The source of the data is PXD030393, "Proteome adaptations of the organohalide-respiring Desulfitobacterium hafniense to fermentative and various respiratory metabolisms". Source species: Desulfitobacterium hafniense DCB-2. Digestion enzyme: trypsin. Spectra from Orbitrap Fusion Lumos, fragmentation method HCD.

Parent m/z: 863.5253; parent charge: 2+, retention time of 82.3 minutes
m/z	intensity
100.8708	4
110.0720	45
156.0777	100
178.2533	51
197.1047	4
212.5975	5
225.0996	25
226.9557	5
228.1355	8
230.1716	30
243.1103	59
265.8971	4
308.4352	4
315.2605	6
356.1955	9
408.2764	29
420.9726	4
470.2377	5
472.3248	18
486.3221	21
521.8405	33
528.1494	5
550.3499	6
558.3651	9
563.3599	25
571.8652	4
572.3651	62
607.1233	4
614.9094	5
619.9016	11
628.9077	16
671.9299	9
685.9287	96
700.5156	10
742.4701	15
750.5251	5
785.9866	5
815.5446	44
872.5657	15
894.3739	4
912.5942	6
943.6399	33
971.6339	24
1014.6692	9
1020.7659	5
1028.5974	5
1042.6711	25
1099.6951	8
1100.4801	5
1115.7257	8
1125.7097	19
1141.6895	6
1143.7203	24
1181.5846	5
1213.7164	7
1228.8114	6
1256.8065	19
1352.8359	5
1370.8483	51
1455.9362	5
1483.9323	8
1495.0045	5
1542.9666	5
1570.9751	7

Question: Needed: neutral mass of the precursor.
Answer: Evaluating 2 × (m/z − 1.00728) gives 1725.036 Da.

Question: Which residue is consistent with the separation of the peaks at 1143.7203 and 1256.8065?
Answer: Peak-to-peak difference 113.0862; matches leucine or isoleucine (L/I), residue mass 113.0841.

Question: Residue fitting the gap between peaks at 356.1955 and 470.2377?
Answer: The interval measures 114.0422 and matches asparagine (N), residue mass 114.0429.

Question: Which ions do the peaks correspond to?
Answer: 156.0777: y1, 685.9287: b9++, 572.3651: b7++, 243.1103: y2, 1370.8483: b9, 110.0720: imm H, 815.5446: b3, 943.6399: a5, 521.8405: b6++, 230.1716: whole tag, 225.0996: y2-H2O, 563.3599: b7-H2O++, 1042.6711: b6, 971.6339: b5, 1143.7203: b7, 1256.8065: b8, 1125.7097: b7-H2O, 628.9077: b8++, 742.4701: b10++, 872.5657: b4, 619.9016: b8-H2O++, 700.5156: b2, 356.1955: y3, 1483.9323: b10, 228.1355: internal LN, 1115.7257: a7, 1570.9751: b11, 1228.8114: a8, 315.2605: a1, 1352.8359: b9-H2O, 1542.9666: a11, 785.9866: b11++, 1455.9362: a10, 470.2377: y4

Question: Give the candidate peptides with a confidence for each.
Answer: (tmt)-IK(tmt)DGVATLNLSH [0.98]

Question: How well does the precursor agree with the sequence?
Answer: Computed m/z 863.5168, giving +9.8 ppm error.

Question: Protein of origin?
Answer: Spore germination protein-like protein (Dhaf_4218, B8FTY3), residues 120 to 131.

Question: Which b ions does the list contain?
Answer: b2, b3, b4, b5, b6, b7, b8, b9, b10 and b11.